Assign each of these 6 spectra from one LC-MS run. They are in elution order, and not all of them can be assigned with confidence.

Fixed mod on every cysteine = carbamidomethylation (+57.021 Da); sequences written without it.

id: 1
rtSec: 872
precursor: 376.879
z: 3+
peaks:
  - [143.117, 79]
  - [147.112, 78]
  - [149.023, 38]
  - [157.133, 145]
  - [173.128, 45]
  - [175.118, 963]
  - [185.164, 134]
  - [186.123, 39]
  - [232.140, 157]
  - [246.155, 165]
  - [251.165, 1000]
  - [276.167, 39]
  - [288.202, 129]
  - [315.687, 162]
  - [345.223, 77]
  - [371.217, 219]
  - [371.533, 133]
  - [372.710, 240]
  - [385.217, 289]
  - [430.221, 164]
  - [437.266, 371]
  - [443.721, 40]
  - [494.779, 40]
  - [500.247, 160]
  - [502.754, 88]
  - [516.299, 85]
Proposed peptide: RIDNQ[Deamidated]LRGR (low); alternatively RIDN[Deamidated]QLRGR (low)
Peak identities (best match):
175.118 → y1 +R
232.140 → y2 +G
251.165 → y4++ +LR
315.687 → y5++ +Q[Deamidated]
372.710 → y6++ +N
430.221 → y7++ +D
385.217 → b3 +RID
371.217 → y3-NH3

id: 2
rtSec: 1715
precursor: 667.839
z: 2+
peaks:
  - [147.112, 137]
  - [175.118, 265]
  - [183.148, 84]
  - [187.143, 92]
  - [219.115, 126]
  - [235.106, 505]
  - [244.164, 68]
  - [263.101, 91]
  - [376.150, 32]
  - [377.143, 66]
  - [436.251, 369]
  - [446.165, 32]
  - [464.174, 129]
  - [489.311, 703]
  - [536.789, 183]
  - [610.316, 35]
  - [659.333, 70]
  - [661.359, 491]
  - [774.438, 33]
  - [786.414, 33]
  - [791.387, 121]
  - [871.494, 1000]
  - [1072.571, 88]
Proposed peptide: DFGGSPIGN[Deamidated]SRVK (high)
Intensity explained: 81% | Backbone bonds with an ion: 8 of 12 | Residues whose order the peaks leave open: G8-N9, S10-V12
Peak identities:
147.112 → y1 +K
489.311 → y4 +SRV
661.359 → y6 +GN[Deamidated]
774.438 → y7 +I
871.494 → y8 +P
436.251 → y8++
1072.571 → y11 +GGS
536.789 → y11++
610.316 → y12++ +F
263.101 → b2 +DF
377.143 → b4 +GG
464.174 → b5 +S
446.165 → b5-H2O
235.106 → a2

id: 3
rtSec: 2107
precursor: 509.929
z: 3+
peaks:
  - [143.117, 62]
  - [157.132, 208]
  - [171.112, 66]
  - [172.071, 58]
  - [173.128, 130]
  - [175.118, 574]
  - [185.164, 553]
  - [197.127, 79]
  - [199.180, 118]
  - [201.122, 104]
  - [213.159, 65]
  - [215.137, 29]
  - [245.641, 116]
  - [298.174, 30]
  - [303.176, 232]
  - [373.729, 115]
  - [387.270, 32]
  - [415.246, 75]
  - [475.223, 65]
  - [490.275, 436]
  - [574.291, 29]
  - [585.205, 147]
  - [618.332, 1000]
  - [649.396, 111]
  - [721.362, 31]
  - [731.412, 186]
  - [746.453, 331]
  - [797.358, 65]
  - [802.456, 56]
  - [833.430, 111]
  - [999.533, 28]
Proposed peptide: VIDHMEAIGAPFAR at M+1 (fairly high)
Intensity explained: 59% | Backbone bonds with an ion: 6 of 13 | Residues whose order the peaks leave open: V1-I2, D3-E6, G9-A10, P11-A13
Peak identities:
175.118 → y1 +R
490.275 → y4 +PFA
245.641 → y4++
618.332 → y6 +GA
731.412 → y7 +I
802.456 → y8 +A
213.159 → b2 +VI
185.164 → a2
143.117 → int(IG-CO)
171.112 → int(IG)

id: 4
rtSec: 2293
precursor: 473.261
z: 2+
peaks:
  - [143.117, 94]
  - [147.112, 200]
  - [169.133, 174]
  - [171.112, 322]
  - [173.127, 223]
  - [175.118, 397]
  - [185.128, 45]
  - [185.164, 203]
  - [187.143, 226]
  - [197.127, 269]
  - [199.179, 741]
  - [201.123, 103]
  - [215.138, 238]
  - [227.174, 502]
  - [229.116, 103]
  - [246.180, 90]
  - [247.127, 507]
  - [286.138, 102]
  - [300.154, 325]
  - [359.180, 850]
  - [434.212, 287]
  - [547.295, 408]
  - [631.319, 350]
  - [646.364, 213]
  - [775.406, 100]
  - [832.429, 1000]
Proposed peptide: IGEVLGW[Oxidation]R (medium)
Peak identities:
175.118 → y1 +R
434.212 → y3 +GW[Oxidation]
547.295 → y4 +L
646.364 → y5 +V
775.406 → y6 +E
832.429 → y7 +G
171.112 → b2 +IG
300.154 → b3 +E
359.180 → y2-H2O
143.117 → a2
286.138 → int(GEV)

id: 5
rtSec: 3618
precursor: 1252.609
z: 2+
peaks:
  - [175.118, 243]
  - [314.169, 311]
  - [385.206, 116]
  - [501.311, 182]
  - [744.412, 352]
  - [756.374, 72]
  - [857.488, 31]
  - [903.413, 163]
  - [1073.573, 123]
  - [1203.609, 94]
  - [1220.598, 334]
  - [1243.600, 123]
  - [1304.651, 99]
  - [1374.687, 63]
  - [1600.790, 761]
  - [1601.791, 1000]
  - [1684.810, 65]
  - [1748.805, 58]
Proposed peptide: IAELAEEM[Oxidation]PEATESEIGWQVVR at M+1 (fairly high)
Intensity explained: 82% | Backbone bonds with an ion: 9 of 21 | Residues whose order the peaks leave open: I1-E3, L4-E7, P9-E10, A11-E13, S14-E15, G17-W18, Q19-V21
Peak identities:
175.118 → y1 +R
501.311 → y4 +QVV
744.412 → y6 +GW
857.488 → y7 +I
1073.573 → y9 +SE
1374.687 → y12 +ATE
1600.790 → y14 +PE
314.169 → b3 +IAE
756.374 → b7
903.413 → b8 +M[Oxidation]
385.206 → int(AELA)
1601.791 → y14 13C

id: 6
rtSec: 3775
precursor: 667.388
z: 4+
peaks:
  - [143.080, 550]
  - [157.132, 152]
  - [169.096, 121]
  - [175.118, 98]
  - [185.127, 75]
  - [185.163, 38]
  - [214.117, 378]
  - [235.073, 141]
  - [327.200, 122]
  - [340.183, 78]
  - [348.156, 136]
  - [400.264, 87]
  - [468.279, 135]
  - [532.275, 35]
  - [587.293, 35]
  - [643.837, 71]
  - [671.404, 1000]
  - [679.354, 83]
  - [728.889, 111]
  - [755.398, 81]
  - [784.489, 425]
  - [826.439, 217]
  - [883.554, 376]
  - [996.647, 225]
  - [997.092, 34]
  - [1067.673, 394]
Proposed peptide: AAALSM[Oxidation]IPTKTGAAQAVALVIPELKGK at M+1 (low); alternatively AAALSMIP[Oxidation]TKTGAAQAVALVIPELKGK at M+1 (very low)
Peak identities (best match):
671.404 → y6
784.489 → y7 +I
883.554 → y8 +V
996.647 → y9 +L
1067.673 → y10 +A
143.080 → b2 +AA
214.117 → b3 +A
327.200 → b4 +L
826.439 → b18-H2O++
157.132 → int(AL-CO)
185.127 → int(AL)
235.073 → int(SM[Oxidation])
340.183 → int(IPE)
348.156 → int(LSM[Oxidation])
468.279 → int(PELK)

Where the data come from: The protease here was trypsin. The peptides were measured on Q Exactive.